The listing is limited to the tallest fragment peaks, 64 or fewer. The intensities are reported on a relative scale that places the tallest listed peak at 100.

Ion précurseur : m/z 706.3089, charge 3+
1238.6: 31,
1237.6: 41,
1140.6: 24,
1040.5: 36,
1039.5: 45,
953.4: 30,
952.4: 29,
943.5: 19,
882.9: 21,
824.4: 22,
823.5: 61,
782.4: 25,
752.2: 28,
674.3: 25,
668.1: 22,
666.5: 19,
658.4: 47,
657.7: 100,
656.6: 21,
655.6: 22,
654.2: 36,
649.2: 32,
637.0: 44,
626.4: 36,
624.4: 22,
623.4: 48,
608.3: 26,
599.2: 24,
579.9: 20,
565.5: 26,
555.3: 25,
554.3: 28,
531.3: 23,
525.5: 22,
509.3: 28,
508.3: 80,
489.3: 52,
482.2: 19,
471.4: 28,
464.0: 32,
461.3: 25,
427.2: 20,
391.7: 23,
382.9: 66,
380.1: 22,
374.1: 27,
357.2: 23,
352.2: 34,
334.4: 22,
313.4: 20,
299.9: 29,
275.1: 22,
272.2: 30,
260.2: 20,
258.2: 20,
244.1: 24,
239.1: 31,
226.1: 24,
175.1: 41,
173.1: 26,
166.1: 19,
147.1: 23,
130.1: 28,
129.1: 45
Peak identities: 175.1 (y1+ +R), 508.3 (y4+ +FVS), 623.4 (y5+ +D), 752.2 (y6+ +E), 823.5 (y7+ +A), 952.4 (y8+ +E), 1039.5 (y9+ +S), 1140.6 (y10+ +T), 1237.6 (y11+ +P), 239.1 (b2+ +HT), 352.2 (b3+ +L), 489.3 (b4+ +H), 626.4 (b5+ +H), 357.2 (b6++ +S), 244.1 (y2-H2O+), 608.3 (b5-H2O+), 782.4 (b7-H3PO4+), 391.7 (b7-H3PO4++), 461.3 (a4+), 509.3 (y4+ 13C), 624.4 (y5+ 13C), 824.4 (y7+ 13C), 1040.5 (y9+ 13C), 1238.6 (y11+ 13C)
Top hit: HTLHHSS(ph)PTSEAEDFVSR [90%]; HTLHHS(ph)SPTSEAEDFVSR [5%]
Explained intensity: 42%
Backbone bonds with an ion: 14 of 17
Precursor neutral mass: 2115.905 Da

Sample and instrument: Species: Mus musculus. Spectrometer: Orbitrap Fusion Lumos. MS2 resolution: low (0.5 m/z tolerance).